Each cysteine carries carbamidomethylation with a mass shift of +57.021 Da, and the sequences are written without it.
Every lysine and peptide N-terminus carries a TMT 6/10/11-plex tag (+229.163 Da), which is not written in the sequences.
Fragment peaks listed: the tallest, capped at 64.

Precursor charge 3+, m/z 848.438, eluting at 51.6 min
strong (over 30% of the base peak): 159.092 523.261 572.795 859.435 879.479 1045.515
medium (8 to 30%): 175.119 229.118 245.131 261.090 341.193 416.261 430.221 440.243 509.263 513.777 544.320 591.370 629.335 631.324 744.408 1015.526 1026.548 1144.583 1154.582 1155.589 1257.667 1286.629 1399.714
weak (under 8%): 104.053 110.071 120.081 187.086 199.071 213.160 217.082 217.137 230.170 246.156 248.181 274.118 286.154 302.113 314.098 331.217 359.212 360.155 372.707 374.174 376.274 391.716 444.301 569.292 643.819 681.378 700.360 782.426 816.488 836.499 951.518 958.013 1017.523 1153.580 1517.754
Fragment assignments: 175.119 -> y1 +R; 246.156 -> y2 +A; 416.261 -> y4 +GI; 544.320 -> y5 +Q; 681.378 -> y6 +H; 341.193 -> y6++; 782.426 -> y7 +T; 391.716 -> y7++; 879.479 -> y8 +P; 440.243 -> y8++; 1026.548 -> y9 +F; 513.777 -> y9++; 1155.589 -> y10 +E; 1286.629 -> y11 +M; 643.819 -> y11++; 1399.714 -> y12 +L; 700.360 -> y12++; 359.212 -> b1 +E; 631.324 -> b4 +SGQ; 744.408 -> b5 +L; 859.435 -> b6 +D; 1045.515 -> b7 +W; 1144.583 -> b8 +V; 1257.667 -> b9 +L; 1517.754 -> b11 +ME; 569.292 -> y10-H2O++; 331.217 -> a1; 1017.523 -> a7; 213.160 -> VL internal; 217.137 -> LM-CO internal; 229.118 -> LD internal; 245.131 -> LM internal; 261.090 -> ME internal; 274.118 -> DW-CO internal; 286.154 -> WV internal; 302.113 -> DW internal; 374.174 -> LME internal; 104.053 -> immonium M; 110.071 -> immonium H; 120.081 -> immonium F; 159.092 -> immonium W; 230.170 -> tag ion
Candidates, best first:
1. ESGQLDWVLMEFPTHQGIAR | 99%
Molecular formula: C111[13C]4H176N29[15N]O33S
Calculated monoisotopic mass: 2542.2841 Da
Explained intensity: 76%
Backbone bonds with an ion: 16 of 19
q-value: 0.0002
Source protein: 1,4-alpha-glucan branching enzyme GlgB (glgB, A0A6P1ZLC7)
Residues: 488-507
Taxon: Oceanidesulfovibrio marinus
Measured neutral mass: 2542.292 Da

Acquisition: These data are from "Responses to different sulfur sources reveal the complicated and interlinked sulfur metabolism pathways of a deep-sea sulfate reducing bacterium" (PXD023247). The sample material stems from Oceanidesulfovibrio marinus. Recorded for this sample: run type: fraction series; strain: CS1; material: cells. The protease here was trypsin. Acquisition: HCD on Q Exactive Plus.